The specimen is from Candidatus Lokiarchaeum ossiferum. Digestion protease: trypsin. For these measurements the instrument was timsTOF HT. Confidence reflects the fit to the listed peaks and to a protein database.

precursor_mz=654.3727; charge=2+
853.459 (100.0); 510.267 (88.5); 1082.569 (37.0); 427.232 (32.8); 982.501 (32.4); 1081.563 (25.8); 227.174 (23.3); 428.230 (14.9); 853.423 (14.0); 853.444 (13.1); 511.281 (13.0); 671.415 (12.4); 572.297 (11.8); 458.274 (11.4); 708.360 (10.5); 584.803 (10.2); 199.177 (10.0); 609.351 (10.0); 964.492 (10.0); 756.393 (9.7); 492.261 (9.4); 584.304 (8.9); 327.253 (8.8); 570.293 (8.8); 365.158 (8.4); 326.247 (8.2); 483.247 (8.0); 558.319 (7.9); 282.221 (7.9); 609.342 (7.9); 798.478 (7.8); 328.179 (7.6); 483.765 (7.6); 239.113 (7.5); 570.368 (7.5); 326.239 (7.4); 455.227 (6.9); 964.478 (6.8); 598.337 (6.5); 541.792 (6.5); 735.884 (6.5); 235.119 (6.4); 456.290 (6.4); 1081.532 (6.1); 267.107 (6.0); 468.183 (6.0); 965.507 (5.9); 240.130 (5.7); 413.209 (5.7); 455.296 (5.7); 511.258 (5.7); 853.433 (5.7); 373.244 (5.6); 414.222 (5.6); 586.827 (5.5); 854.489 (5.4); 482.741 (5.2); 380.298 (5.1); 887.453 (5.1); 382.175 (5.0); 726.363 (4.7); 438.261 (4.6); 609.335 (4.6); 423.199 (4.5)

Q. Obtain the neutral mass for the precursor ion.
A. First m/z − 1.00728, then × 2: 1306.731 Da.

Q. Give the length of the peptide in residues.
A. The peptide is 11 residues long.

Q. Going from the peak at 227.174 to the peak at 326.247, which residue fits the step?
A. The peaks are 99.073 apart, matching valine (V) with residue mass 99.068.

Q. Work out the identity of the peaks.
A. y3 +HEK (413.21), y4 +P (510.27), y5 +V (609.34), y6 +F (756.39), y7 +P (853.46), y7++ (427.23), y8 +E (982.50), y9 +V (1081.56), b2 +LL (227.17), b3 +V (326.25), b7 (798.48), y4-H2O (492.26), y8-H2O (964.49), y8-H2O++ (482.74), y8-NH3++ (483.25), a2 (199.18), internal-PH (235.12), internal-HE-CO (239.11), internal-HE (267.11)

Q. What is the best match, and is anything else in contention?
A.
#1 LLVEPFVPHEK - firm

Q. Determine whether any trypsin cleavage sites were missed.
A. Missed sites: 0.

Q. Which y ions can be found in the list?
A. y3, y4, y5, y6, y7, y8 and y9.

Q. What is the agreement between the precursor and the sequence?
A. m/z calculated: 654.3715. Resulting error: +1.8 ppm.